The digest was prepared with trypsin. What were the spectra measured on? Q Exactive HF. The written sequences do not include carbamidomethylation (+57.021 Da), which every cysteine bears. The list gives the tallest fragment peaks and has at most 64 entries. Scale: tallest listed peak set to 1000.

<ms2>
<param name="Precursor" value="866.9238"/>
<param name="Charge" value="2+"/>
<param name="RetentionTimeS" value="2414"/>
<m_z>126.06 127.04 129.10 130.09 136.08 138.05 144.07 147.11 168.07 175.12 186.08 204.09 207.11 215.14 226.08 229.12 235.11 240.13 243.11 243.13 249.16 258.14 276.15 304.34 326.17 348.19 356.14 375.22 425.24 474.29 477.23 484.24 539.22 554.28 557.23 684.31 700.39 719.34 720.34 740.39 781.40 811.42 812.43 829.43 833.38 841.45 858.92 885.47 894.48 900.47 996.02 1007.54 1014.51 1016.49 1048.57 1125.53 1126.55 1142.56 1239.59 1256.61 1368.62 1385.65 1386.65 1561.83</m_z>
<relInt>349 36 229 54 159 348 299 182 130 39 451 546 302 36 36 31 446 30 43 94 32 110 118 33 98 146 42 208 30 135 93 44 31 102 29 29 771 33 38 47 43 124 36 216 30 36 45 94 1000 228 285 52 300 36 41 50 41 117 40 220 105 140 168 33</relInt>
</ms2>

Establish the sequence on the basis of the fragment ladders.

Converting the precursor at m/z 866.9238 (2+) to neutral mass gives 1731.833 Da.

Reading the y ions from the C-terminus, with water plus a proton (19.018) as the start:
y1 147.11: +128.09 = K
y2 276.15: +129.04 = E
y3 375.22: +99.07 = V
y4 474.29: +99.07 = V
y6 700.39: +226.10 = a gap that fits E + P (order open)
y7 829.43: +129.04 = E
y8 900.47: +71.04 = A
y9 1014.51: +114.04 = N
y10 1142.56: +128.05 = Q
y11 1256.61: +114.05 = N
y12 1385.65: +129.04 = E
Remainder from the last y ion to MH+: 347.19 = a stretch of undetermined residues

b ions, from the N-terminus, starting at a proton (1.007):
b2 235.11: +234.10 = a gap that fits A + Y, or F + S, or H + P (order open)
b3 348.19: +113.08 = L/I
b4 477.23: +129.04 = E
b6 719.34: +242.11 = a gap that fits E + L/I, or N + Q (order open)
b7 833.38: +114.04 = N

Together the steps give [234.10 Da]LENQNAE[226.10 Da]VVEK, with each open stretch written as its mass. I and L are not distinguished.

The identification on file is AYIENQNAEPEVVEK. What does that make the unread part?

234.10 = AY (calculated 234.100)
226.10 = PE (calculated 226.095)
Peptide mass: 1731.832 Da (calculated).

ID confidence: almost certain, 99%
Annotation:
y6	700.39
b2	235.11
a2	207.11
y9	1014.51
y1-H2O	129.10
y8	900.47
y11	1256.61
y7	829.43
y3	375.22
y1	147.11
y12 M+1	1386.65
Y immonium	136.08
b3	348.19
y12	1385.65
y4	474.29
y7-H2O	811.42
y2	276.15
y10	1142.56
y2-H2O	258.14
y12-NH3	1368.62
internal PEVVE	554.28
internal PEV	326.17
internal IE	243.13
b4	477.23
y1-NH3	130.09
y10-NH3	1125.53
internal NQ	243.11
internal EPE	356.14
y11-NH3	1239.59
internal IE-CO	215.14
b6	719.34
internal EV	229.12
b7	833.38
internal PEVV	425.24